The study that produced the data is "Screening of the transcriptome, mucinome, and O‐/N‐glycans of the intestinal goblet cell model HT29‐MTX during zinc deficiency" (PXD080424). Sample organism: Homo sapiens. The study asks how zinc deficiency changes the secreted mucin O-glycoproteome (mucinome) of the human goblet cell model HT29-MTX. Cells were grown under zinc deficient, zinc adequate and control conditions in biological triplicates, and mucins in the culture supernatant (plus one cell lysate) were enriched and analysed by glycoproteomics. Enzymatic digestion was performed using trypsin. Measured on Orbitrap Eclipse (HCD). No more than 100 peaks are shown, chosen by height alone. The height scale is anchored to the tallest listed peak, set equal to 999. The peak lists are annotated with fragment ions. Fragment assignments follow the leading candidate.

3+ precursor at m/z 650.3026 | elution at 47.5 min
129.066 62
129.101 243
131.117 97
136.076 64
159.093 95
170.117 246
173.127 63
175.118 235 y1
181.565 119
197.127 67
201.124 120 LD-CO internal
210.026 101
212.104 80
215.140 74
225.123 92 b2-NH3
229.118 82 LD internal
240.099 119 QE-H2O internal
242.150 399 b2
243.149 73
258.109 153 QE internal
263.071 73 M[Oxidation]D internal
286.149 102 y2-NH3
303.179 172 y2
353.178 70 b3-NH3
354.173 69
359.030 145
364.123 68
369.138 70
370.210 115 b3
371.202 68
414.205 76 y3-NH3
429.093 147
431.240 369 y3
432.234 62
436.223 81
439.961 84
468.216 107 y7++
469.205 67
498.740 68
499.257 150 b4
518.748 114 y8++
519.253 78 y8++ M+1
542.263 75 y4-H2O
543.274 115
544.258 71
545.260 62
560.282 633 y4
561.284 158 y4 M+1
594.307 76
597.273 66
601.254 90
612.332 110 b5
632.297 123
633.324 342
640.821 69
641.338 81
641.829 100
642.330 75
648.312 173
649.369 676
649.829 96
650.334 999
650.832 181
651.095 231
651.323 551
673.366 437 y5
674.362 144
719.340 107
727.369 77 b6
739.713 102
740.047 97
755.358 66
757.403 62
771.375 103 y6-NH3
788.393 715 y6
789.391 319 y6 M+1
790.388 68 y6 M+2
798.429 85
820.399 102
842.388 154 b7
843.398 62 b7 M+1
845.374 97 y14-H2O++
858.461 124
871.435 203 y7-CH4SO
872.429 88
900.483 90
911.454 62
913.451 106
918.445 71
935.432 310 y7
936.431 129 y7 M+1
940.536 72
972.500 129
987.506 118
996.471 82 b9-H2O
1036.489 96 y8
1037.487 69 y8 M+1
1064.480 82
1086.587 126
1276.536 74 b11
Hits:
#1 LQQELDDATM[Oxidation]DLEQQR, confident
Modifications: oxidation on M10
Chemical formula: C78H129N23O33S
Precursor mass error: +0.8 ppm
Share of listed intensity explained: 44%
Protein match: Myosin-14 (MYH14, Q7Z406)
Location: 1442-1457
Protein's organism: Homo sapiens
Observed mass: 1947.886 Da